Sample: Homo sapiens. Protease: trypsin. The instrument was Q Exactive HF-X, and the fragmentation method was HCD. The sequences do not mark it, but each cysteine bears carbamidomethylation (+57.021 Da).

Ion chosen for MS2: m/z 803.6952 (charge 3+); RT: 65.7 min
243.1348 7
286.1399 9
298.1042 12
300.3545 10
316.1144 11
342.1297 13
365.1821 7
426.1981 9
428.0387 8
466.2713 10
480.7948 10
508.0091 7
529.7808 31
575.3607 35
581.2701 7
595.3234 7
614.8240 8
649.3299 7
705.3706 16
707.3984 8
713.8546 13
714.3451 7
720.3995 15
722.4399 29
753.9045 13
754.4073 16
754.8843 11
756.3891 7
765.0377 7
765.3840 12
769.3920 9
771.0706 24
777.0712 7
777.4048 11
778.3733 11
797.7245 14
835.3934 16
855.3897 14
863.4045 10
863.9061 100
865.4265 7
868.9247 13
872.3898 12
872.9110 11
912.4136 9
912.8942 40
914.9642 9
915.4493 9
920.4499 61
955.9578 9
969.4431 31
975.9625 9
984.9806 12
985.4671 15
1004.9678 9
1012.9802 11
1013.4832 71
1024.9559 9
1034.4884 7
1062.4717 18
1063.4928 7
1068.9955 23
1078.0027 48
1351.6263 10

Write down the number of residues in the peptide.
A total of 21 residues.

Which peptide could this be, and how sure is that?
1) GVEGELGNEES[+79.9663]LDR[+6.0201]NEEGLDR[+6.0201]: 0.99

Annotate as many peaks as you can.
y15-H3PO4++ 863.9061, y18-H3PO4++ 1013.4832, y16-H3PO4++ 920.4499, y19-H3PO4++ 1078.0027, y15++ 912.8942, y16++ 969.4431, y18++ 1062.4717, y14-H3PO4++ 835.3934, y12-H3PO4++ 713.8546, internal-EGE-H2O 298.1042, y17-H3PO4++ 984.9806, internal-EGE 316.1144, y13-H3PO4++ 778.3733, y4+ 466.2713, b3+ 286.1399, y17-H2O++ 1024.9559, y10++ 614.8240, y5+ 595.3234, y11-H3PO4++ 649.3299, internal-EL 243.1348

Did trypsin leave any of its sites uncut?
The peptide contains none.

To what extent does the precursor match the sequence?
theoretical_mz=803.6917; error=+4.4 ppm.